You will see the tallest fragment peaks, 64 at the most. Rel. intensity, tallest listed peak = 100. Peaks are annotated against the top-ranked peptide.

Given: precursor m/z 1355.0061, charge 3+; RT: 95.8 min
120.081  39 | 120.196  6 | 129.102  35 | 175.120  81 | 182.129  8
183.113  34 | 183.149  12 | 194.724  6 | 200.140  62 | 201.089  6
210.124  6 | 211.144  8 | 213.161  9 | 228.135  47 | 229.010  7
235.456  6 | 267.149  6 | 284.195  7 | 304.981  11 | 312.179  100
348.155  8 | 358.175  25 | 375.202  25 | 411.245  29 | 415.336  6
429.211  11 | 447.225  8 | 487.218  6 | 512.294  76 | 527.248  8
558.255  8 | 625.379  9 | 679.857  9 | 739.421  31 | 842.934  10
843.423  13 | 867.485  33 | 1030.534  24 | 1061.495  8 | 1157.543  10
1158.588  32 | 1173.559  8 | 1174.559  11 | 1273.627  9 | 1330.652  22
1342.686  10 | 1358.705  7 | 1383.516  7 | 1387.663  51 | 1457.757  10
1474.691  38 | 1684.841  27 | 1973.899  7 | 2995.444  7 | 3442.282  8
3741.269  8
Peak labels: 175.120 y1 +R | 312.179 y2 +H | 411.245 y3 +V | 512.294 y4 +T | 625.379 y5 +I | 739.421 y6 +N | 867.485 y7 +Q | 1030.534 y8 +Y | 1158.588 y9 +Q | 1273.627 y10 +D | 1330.652 y11 +G | 1387.663 y12 +G | 1474.691 y13 +S | 1684.841 y15 +PL | 842.934 y15++ | 228.135 b2 +QV | 375.202 b3 +F | 1061.495 b9 | 1174.559 b10 +I | 1358.705 b12 +AL | 679.857 b12++ | 1457.757 b13 +V | 210.124 b2-H2O | 358.175 b3-NH3 | 429.211 b4-NH3 | 558.255 b5-NH3 | 1157.543 b10-NH3 | 200.140 a2 | 183.149 internal-PL-CO | 201.089 internal-AE | 211.144 internal-PL | 213.161 internal-LV | 284.195 internal-ALV | 348.155 internal-FAE | 447.225 internal-VFAE | 487.218 internal-ENKD | 527.248 internal-PLSGGD | 120.081 imm. F
First choice: QVFAENKDEIALVLFGTDGTDNPLSGGDQYQNITVHR picked at isotope +1
Certainty: good
Chemical formula: C177H273N49O61
Calculated mass: 4060.9767 Da
Matched intensity: 83%
Backbone bonds with an ion: 20 of 36
Residues the ladder does not order: Q1-V2, A4-E9, A11-L12, L14-N22, P23-L24

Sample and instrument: organism=Homo sapiens. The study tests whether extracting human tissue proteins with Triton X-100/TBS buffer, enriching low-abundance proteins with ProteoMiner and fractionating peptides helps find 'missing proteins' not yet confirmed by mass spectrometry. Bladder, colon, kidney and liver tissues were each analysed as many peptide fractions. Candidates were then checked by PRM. The sample: material: colon tissue; method: LC-MS/MS, Q Exactive HF. The peptides come from proteins digested with trypsin. Method used for fragmentation: HCD.